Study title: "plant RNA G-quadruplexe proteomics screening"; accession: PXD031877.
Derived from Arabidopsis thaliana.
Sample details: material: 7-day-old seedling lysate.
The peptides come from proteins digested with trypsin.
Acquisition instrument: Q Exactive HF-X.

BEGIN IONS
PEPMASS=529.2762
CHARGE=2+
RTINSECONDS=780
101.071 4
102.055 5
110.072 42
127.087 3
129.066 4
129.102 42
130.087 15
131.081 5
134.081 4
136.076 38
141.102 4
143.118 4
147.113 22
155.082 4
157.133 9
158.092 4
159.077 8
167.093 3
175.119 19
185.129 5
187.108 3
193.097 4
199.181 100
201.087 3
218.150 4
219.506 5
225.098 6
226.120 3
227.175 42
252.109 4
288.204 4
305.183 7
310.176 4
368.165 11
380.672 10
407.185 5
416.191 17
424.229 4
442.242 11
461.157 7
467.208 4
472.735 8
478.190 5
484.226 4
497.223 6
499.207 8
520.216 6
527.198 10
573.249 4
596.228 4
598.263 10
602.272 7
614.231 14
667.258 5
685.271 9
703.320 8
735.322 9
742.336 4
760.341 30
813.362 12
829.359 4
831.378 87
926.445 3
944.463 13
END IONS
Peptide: ILAGTC(+57.02)HSAK
Confidence in the match: confident
Formula: C44H76N14O14S; Matched intensity: 69%; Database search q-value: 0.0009; Order not shown by the fragments: none
Fragment ions: a2+ (199.18), y8+ (831.38), y1-H2O+ (129.10), b2+ (227.18), imm(H) (110.07), y7+ (760.34), y1+ (147.11), y8++ (416.19), y1-NH3+ (130.09), y9+ (944.46), y8-H2O+ (813.36), y4+ (442.24), y7++ (380.67), int. LA-CO (157.13), y9++ (472.74), y6+ (703.32), int. GT (159.08), y3+ (305.18), y5+ (602.27), int. HS (225.10), y8-H2O++ (407.19), int. LA (185.13), int. GT-CO (131.08), y4-H2O+ (424.23), y2+ (218.15), int. AG-CO (101.07), int. AG (129.07), y7-H2O+ (742.34), y9-H2O+ (926.45)